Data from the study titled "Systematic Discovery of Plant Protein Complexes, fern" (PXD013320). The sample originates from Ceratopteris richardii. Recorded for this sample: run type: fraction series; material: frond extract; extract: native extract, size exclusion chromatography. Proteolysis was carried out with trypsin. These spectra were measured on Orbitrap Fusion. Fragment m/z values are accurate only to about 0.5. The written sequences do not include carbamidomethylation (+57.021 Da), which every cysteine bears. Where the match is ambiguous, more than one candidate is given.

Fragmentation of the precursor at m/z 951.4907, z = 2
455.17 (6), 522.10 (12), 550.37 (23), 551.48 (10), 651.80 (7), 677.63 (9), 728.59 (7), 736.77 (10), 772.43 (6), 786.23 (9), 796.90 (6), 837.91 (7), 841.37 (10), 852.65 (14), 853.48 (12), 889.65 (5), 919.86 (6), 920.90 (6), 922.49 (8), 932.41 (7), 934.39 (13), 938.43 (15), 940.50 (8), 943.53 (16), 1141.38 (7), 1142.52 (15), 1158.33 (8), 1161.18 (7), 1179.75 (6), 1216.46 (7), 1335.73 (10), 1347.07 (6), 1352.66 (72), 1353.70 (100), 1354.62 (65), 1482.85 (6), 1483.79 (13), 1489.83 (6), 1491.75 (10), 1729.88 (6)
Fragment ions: 943.53 y9; 1141.38 y11; 1352.66 y13; 1489.83 y14; 852.65 y16++; 550.37 b5; 1482.85 b14; 1335.73 y13-NH3; 841.37 b8-NH3; 551.48 b5 13C
Best match: VVTLHPNPTSSSYVSTGR (prob. 0.90)
Modifications: none
Monoisotopic mass: 1900.9643 Da
Precursor mass error: +1.3 ppm
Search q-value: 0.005
Protein: MACPF domain-containing protein (KP509_30G052000, A0A8T2R471)
Protein positions: 89-106